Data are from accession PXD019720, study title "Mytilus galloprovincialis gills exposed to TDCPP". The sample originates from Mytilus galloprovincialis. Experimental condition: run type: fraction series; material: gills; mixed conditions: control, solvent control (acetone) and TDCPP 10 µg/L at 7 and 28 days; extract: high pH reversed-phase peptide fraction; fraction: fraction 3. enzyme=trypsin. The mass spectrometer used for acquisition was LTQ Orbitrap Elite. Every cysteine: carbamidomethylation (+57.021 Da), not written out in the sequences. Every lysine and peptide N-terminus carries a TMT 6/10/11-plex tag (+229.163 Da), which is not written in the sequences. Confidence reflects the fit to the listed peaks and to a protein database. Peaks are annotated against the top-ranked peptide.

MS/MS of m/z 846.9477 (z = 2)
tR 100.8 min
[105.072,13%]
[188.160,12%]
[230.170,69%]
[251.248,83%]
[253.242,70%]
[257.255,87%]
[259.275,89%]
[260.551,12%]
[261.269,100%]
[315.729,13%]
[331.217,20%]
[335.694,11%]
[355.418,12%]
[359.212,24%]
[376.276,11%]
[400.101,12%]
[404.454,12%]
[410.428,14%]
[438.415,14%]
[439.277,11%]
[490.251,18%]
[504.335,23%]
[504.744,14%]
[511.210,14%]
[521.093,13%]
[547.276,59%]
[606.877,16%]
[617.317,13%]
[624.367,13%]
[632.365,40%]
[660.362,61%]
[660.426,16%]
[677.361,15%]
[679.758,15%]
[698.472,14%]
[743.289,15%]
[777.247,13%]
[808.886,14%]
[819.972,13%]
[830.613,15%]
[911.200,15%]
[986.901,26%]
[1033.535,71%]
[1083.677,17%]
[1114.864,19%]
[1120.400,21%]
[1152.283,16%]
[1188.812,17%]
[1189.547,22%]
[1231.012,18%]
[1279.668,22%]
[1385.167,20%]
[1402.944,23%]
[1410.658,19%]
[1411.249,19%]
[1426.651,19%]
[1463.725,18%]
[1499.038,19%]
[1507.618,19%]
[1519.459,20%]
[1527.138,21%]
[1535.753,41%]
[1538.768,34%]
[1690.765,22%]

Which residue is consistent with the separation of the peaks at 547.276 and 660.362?
Gap 113.086: leucine or isoleucine (L/I), residue mass 113.084.

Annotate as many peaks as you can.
{"376.276": "y1", "504.335": "y2", "1033.535": "y7", "359.212": "b1", "490.251": "b2", "547.276": "b3", "660.362": "b4", "1189.547": "b9", "331.217": "a1", "632.365": "a4", "230.170": "whole tag"}

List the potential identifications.
  EMGLPTSEDQK (secure, 99%)

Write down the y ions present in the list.
y1, y2 and y7.

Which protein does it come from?
Nuclear migration protein nudC (MGAL_10B074680, A0A8B6GXZ3), residues 300 to 310.

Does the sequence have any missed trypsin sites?
No missed cleavages.

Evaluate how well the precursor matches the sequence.
Taking 846.9476 as the calculated m/z, the error equals +0.2 ppm.